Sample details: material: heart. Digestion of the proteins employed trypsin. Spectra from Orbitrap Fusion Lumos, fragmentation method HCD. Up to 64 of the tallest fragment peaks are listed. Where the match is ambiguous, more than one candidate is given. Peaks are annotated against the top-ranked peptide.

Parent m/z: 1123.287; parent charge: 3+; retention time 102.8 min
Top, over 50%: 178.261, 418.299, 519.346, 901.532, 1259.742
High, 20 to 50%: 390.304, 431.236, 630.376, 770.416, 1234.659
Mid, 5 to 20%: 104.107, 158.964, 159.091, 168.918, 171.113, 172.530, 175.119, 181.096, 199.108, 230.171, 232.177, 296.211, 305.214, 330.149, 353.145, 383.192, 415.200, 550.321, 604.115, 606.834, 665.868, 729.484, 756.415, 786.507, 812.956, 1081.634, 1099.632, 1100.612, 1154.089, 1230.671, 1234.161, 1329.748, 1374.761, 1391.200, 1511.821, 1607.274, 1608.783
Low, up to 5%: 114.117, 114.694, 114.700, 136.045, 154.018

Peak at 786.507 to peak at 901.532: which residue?
A gap of 115.025 fits aspartate (D), residue mass 115.027.

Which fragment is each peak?
ion	m/z
y1 +R	175.119
y4 +AAN	431.236
y7 +PLE	770.416
y9 +GK[TMTpro]	1259.742
y9^2+	630.376
y10 +D	1374.761
y11 +H	1511.821
y11^2+	756.415
y12^2+ +L	812.956
y19^2+	1234.161
b1 +[TMTpro]-L	418.299
b2 +T	519.346
b4 +PI	729.484
b5 +G	786.507
b6 +D	901.532
b8 +PT	1099.632
b9 +M	1230.671
b10 +V	1329.748
a1	390.304
int IG	171.113
int TP-H2O	181.096
int TP	199.108
int PTM	330.149
int PIGD	383.192
int VEW	415.200
immonium W	159.091
tag ion	305.214
y19^2+ isotope	1234.659

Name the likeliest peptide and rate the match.
[TMTpro]-LTPIGDPTMVVEWLHDGK[TMTpro]PLEAANR
Assignment confidence: very strong, 99%

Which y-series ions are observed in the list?
y1, y4, y7, y9, y10, y11, y12 and y19.